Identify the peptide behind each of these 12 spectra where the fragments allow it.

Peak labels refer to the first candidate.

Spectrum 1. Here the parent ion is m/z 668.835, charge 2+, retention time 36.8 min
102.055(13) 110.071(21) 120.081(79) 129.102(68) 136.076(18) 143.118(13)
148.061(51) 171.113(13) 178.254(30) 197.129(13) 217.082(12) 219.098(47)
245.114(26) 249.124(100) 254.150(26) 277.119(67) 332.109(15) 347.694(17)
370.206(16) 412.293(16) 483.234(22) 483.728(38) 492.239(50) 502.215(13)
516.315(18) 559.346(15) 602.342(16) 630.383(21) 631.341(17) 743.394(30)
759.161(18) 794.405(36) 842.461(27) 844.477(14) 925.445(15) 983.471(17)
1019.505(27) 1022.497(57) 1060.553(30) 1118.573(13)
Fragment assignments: 148.061: y1; 219.098: y2; 559.346: y5; 630.383: y6; 844.477: y8; 1060.553: y10; 277.119: b2; 1019.505: b9; 1118.573: b10; 249.124: a2; 143.118: int VA-CO; 171.113: int VA; 217.082: int ES; 332.109: int SED; 412.293: int VAKI; 102.055: imm. E; 120.081: imm. F
Putative IDs: {"FESEDVAKIVAE": "99%"}
Theoretical neutral mass: 1335.6558 Da
Backbone bonds with an ion: 7 of 11
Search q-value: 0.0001
Organism: Homo sapiens

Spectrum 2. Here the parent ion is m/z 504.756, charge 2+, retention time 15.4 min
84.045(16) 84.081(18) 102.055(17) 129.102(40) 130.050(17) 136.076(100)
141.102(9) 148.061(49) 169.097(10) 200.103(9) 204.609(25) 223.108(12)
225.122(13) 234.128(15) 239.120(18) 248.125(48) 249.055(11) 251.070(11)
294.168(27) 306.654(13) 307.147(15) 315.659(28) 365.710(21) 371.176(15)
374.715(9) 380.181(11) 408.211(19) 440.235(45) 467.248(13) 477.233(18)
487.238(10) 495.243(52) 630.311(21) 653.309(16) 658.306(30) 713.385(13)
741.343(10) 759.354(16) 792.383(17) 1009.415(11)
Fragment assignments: 148.061: y1; 653.309: y5; 200.103: b2; 365.710: b6^2+; 130.050: y1-H2O; 792.383: y6-NH3; 713.385: b6-NH3; 84.045: imm. E-H2O; 102.055: imm. E
Putative IDs: {"AQRFARME": "98%"}
Theoretical neutral mass: 1007.4971 Da
Backbone bonds with an ion: 4 of 7
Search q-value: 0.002
Organism: Homo sapiens

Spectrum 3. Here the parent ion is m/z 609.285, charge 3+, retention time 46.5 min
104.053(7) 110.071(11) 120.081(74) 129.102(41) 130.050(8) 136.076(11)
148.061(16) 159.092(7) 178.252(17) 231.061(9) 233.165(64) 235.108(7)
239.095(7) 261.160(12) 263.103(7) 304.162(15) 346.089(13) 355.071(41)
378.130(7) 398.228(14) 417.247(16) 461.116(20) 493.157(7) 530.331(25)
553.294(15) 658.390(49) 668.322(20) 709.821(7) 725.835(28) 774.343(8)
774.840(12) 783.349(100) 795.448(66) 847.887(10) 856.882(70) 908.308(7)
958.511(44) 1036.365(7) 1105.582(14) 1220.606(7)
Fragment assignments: 148.061: y1; 304.162: y2; 417.247: y3; 530.331: y4; 658.390: y5; 795.448: y6; 398.228: y6^2+; 958.511: y7; 1105.582: y8; 553.294: y8^2+; 1220.606: y9; 668.322: y10^2+; 725.835: y11^2+; 783.349: y12^2+; 856.882: y13^2+; 261.160: b2; 130.050: y1-H2O; 774.343: y12-H2O^2+; 774.840: y12-NH3^2+; 233.165: a2; 231.061: int DD; 235.108: int FD-CO; 263.103: int FD; 346.089: int DDD; 378.130: int FDD; 461.116: int DDDD; 493.157: int FDDD; 110.071: imm. H; 120.081: imm. F; 136.076: imm. Y
Putative IDs: {"IFDDDDFYHQLLRE": "99%"}
Theoretical neutral mass: 1824.8319 Da
Backbone bonds with an ion: 13 of 13
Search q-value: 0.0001
Organism: Homo sapiens

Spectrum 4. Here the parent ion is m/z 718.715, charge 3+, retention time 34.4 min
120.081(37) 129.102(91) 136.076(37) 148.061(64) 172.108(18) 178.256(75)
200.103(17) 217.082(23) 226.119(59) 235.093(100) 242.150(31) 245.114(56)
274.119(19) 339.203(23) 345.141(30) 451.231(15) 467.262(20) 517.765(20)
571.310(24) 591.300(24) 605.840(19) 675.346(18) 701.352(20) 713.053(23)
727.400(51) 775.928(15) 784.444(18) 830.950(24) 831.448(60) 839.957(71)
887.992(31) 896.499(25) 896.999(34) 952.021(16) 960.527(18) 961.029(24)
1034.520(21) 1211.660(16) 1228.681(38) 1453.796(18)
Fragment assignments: 148.061: y1; 235.093: y2; 701.352: y6; 200.103: b2; 1228.681: b11; 1453.796: b14; 727.400: b14^2+; 775.928: b15^2+; 839.957: b16^2+; 896.499: b17^2+; 960.527: b18^2+; 217.082: y2-H2O; 345.141: y3-H2O; 1211.660: b11-NH3; 605.840: b11-H2O^2+; 830.950: b16-H2O^2+; 831.448: b16-NH3^2+; 887.992: b17-NH3^2+; 952.021: b18-NH3^2+; 172.108: a2; 226.119: int PQ; 242.150: int QL; 339.203: int PQL; 451.231: int PGAPQ; 467.262: int PQLQ; 120.081: imm. F; 896.999: b17^2+ M+1; 961.029: b18^2+ M+1
Putative IDs: {"QAFLARLKGQDPGAPQLQSE": "90%"}
Theoretical neutral mass: 2153.1229 Da
Backbone bonds with an ion: 8 of 19
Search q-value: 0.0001
Organism: Homo sapiens

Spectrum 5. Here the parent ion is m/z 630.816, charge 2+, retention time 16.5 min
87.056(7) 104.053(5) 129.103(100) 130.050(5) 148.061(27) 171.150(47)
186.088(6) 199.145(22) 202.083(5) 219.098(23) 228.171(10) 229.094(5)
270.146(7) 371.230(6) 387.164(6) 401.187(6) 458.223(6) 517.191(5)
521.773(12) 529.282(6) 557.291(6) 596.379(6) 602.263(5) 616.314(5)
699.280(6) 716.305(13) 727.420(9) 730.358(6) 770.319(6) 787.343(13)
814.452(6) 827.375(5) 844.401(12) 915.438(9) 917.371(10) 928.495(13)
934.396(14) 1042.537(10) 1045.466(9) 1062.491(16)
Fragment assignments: 148.061: y1; 219.098: y2; 934.396: y9; 1062.491: y10; 199.145: b2; 596.379: b6; 727.420: b7; 814.452: b8; 928.495: b9; 1042.537: b10; 521.773: b10^2+; 557.291: b11^2+; 130.050: y1-H2O; 517.191: y5-NH3; 917.371: y9-NH3; 1045.466: y10-NH3; 171.150: a2; 186.088: int NA; 202.083: int SN; 228.171: int VK; 229.094: int NN; 270.146: int PAT; 387.164: int SNNA; 401.187: int PATM; 602.263: int PATMSN; 87.056: imm. N; 104.053: imm. M
Putative IDs: {"VVKPATMSNNAE": "99%"}
Theoretical neutral mass: 1259.6180 Da
Backbone bonds with an ion: 8 of 11
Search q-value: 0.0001
Organism: Staphylococcus aureus

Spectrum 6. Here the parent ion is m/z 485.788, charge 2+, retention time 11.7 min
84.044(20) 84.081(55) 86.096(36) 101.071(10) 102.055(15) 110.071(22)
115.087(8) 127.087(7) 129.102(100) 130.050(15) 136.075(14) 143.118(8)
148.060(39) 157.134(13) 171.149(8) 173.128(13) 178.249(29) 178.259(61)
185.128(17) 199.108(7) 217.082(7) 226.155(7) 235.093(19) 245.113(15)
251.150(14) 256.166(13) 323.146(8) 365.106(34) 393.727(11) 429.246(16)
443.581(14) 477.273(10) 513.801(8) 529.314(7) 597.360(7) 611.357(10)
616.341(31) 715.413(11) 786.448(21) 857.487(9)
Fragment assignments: 148.060: y1; 245.113: y2; 529.314: y4; 616.341: y5; 715.413: y6; 786.448: y7; 393.727: y7^2+; 857.487: y8; 429.246: y8^2+; 185.128: b2; 256.166: b3; 130.050: y1-H2O; 157.134: a2; 477.273: precursor-NH3^2+; 84.044: imm. E-H2O; 84.081: imm. K-NH3; 86.096: imm. L/I; 102.055: imm. E
Putative IDs: {"IAAVSKRPE": "99%"}
Theoretical neutral mass: 969.5607 Da
Backbone bonds with an ion: 7 of 8
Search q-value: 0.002
Organism: Homo sapiens

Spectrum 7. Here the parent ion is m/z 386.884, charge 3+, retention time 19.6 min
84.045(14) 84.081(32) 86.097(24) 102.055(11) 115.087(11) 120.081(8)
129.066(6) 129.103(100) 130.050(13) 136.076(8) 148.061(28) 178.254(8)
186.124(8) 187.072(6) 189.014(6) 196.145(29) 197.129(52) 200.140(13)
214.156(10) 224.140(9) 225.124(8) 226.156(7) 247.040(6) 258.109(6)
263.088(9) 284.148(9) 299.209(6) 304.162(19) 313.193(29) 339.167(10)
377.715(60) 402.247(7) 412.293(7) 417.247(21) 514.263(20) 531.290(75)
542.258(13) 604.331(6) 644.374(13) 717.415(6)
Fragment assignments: 148.061: y1; 604.331: y5; 717.415: y6; 258.109: b3; 130.050: y1-H2O; 115.087: a2; 84.045: imm. E-H2O; 84.081: imm. K-NH3; 86.097: imm. L/I; 102.055: imm. E
Putative IDs: {"AADALLKAKEE": "90%"}
Theoretical neutral mass: 1157.6292 Da
Backbone bonds with an ion: 4 of 10
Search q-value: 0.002
Organism: Homo sapiens

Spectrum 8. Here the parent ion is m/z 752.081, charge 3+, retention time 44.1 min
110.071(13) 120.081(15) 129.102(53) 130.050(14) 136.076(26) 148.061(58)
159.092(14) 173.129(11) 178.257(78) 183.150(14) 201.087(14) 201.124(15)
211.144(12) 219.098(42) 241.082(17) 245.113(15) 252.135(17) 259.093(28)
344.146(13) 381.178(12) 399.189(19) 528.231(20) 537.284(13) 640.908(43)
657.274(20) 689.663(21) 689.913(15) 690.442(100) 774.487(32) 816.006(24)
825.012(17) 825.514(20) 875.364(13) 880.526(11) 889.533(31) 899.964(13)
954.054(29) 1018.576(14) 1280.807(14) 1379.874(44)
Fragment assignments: 148.061: y1; 219.098: y2; 875.364: y8; 1280.807: b13; 640.908: b13^2+; 1379.874: b14; 690.442: b14^2+; 774.487: b16^2+; 825.012: b17^2+; 889.533: b18^2+; 954.054: b19^2+; 1018.576: b20^2+; 130.050: y1-H2O; 201.087: y2-H2O; 816.006: b17-H2O^2+; 880.526: b18-H2O^2+; 173.129: int LS-CO; 201.124: int LS; 241.082: int EE-H2O; 259.093: int EE; 399.189: int PATE; 528.231: int PATEE; 657.274: int PATEEE; 825.514: b17^2+ M+1
Putative IDs: {"KLAALSASLARVVVPATEEEAE": "90%"}
Theoretical neutral mass: 2253.2216 Da
Backbone bonds with an ion: 8 of 21
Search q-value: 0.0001
Organism: Homo sapiens

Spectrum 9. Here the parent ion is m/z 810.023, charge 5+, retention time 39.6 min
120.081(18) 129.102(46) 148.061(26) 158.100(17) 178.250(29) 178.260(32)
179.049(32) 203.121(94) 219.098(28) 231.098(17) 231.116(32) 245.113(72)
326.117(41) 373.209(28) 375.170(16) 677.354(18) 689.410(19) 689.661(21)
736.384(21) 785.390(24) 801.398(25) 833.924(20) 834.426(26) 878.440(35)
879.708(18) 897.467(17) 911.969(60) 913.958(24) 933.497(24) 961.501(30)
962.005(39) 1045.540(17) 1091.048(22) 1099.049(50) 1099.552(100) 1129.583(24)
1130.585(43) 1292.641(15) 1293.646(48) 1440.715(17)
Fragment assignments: 148.061: y1; 677.354: y12^2+; 785.390: y14^2+; 878.440: y16^2+; 913.958: y17^2+; 1091.048: y21^2+; 933.497: b17^2+; 961.501: y18-H2O^2+; 1045.540: b20-NH3^2+; 962.005: y18-H2O^2+ M+1
Putative IDs: {"NKVRAVPTWASVQVVDDPGSLASVESPGTPKETPIERE": "60%"}

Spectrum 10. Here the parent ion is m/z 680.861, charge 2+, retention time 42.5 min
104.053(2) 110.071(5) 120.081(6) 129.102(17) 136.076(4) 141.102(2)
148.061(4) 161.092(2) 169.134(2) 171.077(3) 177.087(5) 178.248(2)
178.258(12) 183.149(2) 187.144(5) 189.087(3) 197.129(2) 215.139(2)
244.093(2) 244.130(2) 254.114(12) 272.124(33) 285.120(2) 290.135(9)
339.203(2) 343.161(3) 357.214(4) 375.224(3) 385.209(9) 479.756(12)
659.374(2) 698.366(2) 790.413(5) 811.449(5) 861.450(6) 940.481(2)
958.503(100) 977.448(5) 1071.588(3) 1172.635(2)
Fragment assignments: 148.061: y1; 659.374: y5; 790.413: y6; 861.450: y7; 958.503: y8; 479.756: y8^2+; 1071.588: y9; 1172.635: y10; 189.087: b2; 290.135: b3; 171.077: b2-H2O; 272.124: b3-H2O; 385.209: b4-H2O; 161.092: a2; 187.144: int TI-CO; 197.129: int TI-H2O; 215.139: int TI; 698.366: int PAMERL; 104.053: imm. M
Putative IDs: {"TSTIPAMERLIE": "99%"}
Theoretical neutral mass: 1359.7068 Da
Backbone bonds with an ion: 7 of 11
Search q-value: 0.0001
Organism: Homo sapiens

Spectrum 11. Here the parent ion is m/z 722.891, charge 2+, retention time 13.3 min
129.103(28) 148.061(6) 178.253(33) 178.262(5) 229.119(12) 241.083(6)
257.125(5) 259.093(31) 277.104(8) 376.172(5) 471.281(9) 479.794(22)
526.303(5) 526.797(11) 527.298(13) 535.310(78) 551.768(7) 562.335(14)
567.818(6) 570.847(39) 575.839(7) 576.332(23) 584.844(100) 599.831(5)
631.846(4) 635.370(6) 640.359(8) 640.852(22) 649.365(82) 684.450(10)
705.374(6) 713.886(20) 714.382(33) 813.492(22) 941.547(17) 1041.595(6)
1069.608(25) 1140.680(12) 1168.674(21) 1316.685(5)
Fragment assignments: 148.061: y1; 277.104: y2; 376.172: y3; 1316.685: y11; 684.450: b6; 813.492: b7; 941.547: b8; 471.281: b8^2+; 1069.608: b9; 535.310: b9^2+; 1168.674: b10; 584.844: b10^2+; 649.365: b11^2+; 259.093: y2-H2O; 526.303: b9-H2O^2+; 526.797: b9-NH3^2+; 575.839: b10-H2O^2+; 576.332: b10-NH3^2+; 640.359: b11-H2O^2+; 640.852: b11-NH3^2+; 1140.680: a10; 713.886: precursor-H2O^2+; 714.382: precursor-NH3^2+; 229.119: int VE; 257.125: int QQ; 527.298: b9-NH3^2+ M+1
Putative IDs: {"KSKRALEQQVEE": "99%"}
Theoretical neutral mass: 1443.7682 Da
Backbone bonds with an ion: 7 of 11
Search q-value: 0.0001

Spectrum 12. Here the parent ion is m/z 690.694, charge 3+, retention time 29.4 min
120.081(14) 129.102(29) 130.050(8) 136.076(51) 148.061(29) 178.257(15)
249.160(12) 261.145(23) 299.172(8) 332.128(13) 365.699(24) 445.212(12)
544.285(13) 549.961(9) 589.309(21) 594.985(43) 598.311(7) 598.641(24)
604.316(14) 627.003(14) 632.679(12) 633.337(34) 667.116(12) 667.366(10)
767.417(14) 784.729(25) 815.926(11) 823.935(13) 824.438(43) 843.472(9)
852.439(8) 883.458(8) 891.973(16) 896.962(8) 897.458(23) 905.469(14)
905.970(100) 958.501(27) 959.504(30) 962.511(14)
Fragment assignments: 148.061: y1; 261.145: y2; 897.458: y15^2+; 598.641: y15^3+; 633.337: b5; 365.699: b6^2+; 843.472: b7; 958.501: b8; 823.935: b14^2+; 905.469: b15^2+; 130.050: y1-H2O; 544.285: b4-H2O; 896.962: b15-NH3^2+; 249.160: a2; 120.081: imm. F; 136.076: imm. Y; 959.504: b8 M+1
Putative IDs: {"LYREAPIDKKGNFNYIE": "99%"}
Theoretical neutral mass: 2069.0582 Da
Backbone bonds with an ion: 8 of 16
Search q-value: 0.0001

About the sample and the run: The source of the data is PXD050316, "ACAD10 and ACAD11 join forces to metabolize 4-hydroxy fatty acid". Organism of origin: Homo sapiens. The study examines how ACAD10 and ACAD11 metabolize 4-hydroxy fatty acids and how ACAD10 is internally cleaved during maturation. This dataset contains proteomic analysis of HA-tagged ACAD10 pulled down from HepG2 cells, used to map the internal cleavage site of ACAD10 by searching with trypsin or GluC (semi-specific) digestion settings. Experimental condition: material: cell lysate affinity pull-down; extract: anti-HA pull-down. Enzymatic digestion was performed using Glu-C. Instrument used: Orbitrap Fusion Lumos. Fragmentation used: HCD.